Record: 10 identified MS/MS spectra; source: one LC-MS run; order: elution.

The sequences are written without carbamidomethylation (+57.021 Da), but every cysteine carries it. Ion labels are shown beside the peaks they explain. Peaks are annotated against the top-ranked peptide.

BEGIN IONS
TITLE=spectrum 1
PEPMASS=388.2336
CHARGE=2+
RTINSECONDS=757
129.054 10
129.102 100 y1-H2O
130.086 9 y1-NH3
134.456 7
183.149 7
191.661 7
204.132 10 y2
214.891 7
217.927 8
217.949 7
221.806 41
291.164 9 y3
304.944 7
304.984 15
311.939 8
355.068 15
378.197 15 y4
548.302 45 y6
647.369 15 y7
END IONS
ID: KVGISSGK - 99%
Elemental formula: C33H62N10O11; Precursor error: -9.4 ppm; Cleavages seen: 5 of 7; Precursor neutral mass: 774.453 Da

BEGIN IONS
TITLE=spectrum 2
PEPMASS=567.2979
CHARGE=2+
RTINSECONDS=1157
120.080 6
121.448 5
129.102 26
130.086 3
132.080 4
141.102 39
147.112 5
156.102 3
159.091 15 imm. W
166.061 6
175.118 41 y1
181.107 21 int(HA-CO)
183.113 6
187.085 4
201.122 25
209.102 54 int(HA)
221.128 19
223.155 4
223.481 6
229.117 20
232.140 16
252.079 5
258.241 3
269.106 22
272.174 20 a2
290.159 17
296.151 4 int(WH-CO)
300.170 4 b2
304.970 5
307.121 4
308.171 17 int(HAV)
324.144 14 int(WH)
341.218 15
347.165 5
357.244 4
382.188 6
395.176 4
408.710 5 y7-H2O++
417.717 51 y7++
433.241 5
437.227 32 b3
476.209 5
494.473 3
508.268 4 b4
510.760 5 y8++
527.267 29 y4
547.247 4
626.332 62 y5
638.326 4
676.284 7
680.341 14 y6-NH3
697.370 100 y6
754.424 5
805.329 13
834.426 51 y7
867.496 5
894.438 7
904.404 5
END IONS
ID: LWHAVSQHR - 99%
Elemental formula: C51H76N18O12; Precursor error: -6.8 ppm; Cleavages seen: 6 of 8; Precursor neutral mass: 1132.581 Da

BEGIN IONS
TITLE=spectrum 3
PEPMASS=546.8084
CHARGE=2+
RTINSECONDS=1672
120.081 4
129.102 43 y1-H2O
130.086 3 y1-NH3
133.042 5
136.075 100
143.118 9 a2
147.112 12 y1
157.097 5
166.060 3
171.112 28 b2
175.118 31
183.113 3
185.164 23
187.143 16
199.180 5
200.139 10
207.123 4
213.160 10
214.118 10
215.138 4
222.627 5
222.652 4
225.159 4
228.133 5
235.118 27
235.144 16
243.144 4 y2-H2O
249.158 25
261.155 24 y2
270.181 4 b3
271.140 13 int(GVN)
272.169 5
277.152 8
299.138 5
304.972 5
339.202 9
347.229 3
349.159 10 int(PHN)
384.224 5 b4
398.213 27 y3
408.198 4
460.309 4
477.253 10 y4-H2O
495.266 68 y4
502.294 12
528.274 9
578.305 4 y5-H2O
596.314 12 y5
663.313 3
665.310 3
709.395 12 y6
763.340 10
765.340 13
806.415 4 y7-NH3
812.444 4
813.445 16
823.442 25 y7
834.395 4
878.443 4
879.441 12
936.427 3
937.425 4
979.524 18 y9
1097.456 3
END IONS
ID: IGVNLTPHNK - 99%
Elemental formula: C48H81N15O14; Precursor error: -5.9 ppm; Cleavages seen: 9 of 9; Precursor neutral mass: 1091.602 Da

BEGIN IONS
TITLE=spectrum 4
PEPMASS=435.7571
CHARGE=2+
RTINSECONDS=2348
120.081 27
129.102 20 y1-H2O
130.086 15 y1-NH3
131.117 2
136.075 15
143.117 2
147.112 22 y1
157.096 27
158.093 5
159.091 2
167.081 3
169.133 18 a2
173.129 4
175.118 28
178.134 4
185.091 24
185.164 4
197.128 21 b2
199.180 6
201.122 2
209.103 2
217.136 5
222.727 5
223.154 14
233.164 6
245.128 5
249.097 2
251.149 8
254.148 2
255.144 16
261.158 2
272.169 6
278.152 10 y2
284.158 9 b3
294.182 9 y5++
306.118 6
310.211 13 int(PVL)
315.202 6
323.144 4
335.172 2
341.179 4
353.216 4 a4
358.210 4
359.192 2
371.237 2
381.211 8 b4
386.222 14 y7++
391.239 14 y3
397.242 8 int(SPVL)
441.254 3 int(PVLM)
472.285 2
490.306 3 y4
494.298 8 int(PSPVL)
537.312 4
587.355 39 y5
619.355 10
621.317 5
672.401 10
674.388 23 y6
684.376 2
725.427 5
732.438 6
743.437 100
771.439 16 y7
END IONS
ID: VPSPVLMK - 99%
Elemental formula: C40H71N9O10S; Precursor error: -5.5 ppm; Cleavages seen: 7 of 7; Precursor neutral mass: 869.500 Da

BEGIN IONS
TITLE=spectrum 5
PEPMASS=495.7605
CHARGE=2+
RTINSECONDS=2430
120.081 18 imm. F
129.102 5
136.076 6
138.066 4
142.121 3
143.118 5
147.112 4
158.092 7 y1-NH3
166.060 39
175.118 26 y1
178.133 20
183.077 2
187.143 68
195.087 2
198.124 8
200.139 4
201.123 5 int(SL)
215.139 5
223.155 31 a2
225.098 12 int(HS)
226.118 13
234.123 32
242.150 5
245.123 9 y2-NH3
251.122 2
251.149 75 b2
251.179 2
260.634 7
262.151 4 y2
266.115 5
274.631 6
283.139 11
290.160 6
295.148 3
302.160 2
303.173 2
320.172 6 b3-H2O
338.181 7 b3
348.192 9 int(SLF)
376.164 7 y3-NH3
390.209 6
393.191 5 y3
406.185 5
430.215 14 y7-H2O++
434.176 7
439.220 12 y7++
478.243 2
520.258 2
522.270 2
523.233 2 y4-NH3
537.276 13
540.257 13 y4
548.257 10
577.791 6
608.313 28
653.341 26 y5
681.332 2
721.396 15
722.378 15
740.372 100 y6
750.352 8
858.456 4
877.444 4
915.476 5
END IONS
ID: LHSLFMSR - 99%
Elemental formula: C44H71N13O11S; Precursor error: -5.3 ppm; Cleavages seen: 7 of 7; Precursor neutral mass: 989.506 Da
Another precursor seems to contribute: TLPQGAGHLAFSQR, charge 3, m/z 494.93; its peaks: b2 215.139, y3 390.209, y4 537.276, y5 608.313, y6 721.396, y7 858.456, y8 915.476

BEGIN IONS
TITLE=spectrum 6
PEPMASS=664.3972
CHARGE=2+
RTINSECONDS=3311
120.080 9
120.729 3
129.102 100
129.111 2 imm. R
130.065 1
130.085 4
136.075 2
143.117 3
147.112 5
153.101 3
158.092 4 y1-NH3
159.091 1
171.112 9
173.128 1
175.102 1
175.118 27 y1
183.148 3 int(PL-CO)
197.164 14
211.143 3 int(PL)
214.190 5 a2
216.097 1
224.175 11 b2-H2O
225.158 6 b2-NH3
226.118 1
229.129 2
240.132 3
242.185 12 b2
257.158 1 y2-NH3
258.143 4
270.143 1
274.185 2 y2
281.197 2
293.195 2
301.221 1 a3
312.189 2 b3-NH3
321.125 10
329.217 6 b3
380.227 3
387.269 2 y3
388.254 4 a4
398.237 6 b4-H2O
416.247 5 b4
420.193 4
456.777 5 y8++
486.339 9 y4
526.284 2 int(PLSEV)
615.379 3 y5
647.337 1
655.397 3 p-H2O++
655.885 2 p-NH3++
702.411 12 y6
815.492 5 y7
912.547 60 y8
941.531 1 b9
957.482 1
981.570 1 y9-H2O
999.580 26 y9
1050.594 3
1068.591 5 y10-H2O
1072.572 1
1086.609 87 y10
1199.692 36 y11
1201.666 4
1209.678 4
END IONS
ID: KLSSPLSEVIVR - 99%
Elemental formula: C59H106N16O18; Precursor error: -5.5 ppm; Cleavages seen: 11 of 11; Precursor neutral mass: 1326.780 Da

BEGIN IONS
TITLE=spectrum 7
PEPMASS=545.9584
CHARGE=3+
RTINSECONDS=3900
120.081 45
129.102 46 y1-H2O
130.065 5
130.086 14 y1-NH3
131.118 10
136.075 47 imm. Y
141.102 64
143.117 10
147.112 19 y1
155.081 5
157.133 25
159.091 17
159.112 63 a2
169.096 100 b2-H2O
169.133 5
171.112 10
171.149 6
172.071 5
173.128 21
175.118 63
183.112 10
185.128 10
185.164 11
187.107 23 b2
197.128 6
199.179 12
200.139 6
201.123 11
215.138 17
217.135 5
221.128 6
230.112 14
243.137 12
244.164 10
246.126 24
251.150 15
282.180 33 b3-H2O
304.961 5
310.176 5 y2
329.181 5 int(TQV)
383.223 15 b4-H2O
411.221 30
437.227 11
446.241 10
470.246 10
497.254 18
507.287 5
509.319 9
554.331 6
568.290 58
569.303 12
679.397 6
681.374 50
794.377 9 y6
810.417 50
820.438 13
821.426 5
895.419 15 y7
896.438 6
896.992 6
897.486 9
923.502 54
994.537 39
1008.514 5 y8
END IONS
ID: SVLTQVLTNQQNYK - 90%
Elemental formula: C71H118N20O24; Precursor error: -5.7 ppm; Cleavages seen: 6 of 13; Precursor neutral mass: 1634.853 Da

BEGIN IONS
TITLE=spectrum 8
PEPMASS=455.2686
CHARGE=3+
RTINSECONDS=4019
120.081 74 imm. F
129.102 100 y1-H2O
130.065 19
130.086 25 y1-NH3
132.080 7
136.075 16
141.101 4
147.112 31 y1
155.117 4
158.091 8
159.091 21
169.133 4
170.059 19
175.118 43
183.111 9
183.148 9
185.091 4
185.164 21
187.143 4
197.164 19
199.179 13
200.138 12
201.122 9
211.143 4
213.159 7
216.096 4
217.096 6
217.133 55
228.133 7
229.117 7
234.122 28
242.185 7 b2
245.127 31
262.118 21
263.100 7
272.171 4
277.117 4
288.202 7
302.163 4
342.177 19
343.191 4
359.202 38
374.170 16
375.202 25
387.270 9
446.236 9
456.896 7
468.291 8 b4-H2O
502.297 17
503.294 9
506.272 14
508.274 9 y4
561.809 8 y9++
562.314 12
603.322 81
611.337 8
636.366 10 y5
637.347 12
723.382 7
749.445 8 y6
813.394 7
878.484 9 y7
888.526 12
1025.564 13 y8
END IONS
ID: KLPFEIKDFVK - 99%
Elemental formula: C67H106N14O16; Precursor error: -5.2 ppm; Cleavages seen: 7 of 10; Precursor neutral mass: 1362.784 Da

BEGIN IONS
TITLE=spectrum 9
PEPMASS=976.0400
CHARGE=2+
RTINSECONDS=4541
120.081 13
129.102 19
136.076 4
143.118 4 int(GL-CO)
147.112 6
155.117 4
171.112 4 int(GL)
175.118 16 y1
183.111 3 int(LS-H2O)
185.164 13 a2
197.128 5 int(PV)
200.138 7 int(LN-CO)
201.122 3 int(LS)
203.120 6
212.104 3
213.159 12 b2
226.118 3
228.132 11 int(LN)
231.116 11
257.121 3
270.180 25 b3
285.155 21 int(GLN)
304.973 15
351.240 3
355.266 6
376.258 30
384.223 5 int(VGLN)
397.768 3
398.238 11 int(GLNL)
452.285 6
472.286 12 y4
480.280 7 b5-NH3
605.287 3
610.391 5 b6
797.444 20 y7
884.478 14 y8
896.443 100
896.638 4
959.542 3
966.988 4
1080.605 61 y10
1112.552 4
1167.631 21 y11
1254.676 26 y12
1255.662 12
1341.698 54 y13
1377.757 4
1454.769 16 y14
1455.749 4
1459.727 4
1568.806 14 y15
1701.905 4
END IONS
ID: LVGLNLSSSPVSPVESPLR - 99%
Elemental formula: C86H147N23O28; Precursor error: -6.7 ppm; Cleavages seen: 12 of 18; Precursor neutral mass: 1950.065 Da

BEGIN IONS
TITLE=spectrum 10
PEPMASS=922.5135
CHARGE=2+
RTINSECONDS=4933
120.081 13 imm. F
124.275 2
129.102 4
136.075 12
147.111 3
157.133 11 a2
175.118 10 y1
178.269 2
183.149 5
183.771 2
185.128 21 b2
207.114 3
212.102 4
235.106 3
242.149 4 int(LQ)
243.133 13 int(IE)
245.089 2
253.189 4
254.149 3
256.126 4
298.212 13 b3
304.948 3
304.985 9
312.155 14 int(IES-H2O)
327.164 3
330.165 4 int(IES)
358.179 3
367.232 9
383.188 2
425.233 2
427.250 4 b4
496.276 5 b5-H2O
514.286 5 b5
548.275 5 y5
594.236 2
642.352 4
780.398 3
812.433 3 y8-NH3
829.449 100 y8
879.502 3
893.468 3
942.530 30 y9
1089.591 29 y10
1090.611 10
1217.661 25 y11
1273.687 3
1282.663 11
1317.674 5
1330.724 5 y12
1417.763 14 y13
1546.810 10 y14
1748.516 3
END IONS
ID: ALIESLQFLPALNSATR - 99%
Elemental formula: C83H138N22O25; Precursor error: -4.3 ppm; Cleavages seen: 10 of 16; Precursor neutral mass: 1843.012 Da

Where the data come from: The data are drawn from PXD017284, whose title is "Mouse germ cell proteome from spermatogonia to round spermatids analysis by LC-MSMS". This one is from Mus musculus. Proteomic profiling of mouse male germ cells isolated at nine sub-stages of spermatogenesis, from spermatogonia through meiosis to round spermatids. Each sample's peptides were split into five high-pH fractions and each fraction was analysed three times. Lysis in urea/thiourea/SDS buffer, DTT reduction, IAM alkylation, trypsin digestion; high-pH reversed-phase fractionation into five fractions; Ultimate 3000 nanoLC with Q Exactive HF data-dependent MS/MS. Sample conditions: material: male germ cells; fraction: fraction 5. Digestion protease: trypsin. Instrument used: Q Exactive HF. Fragmentation used: HCD.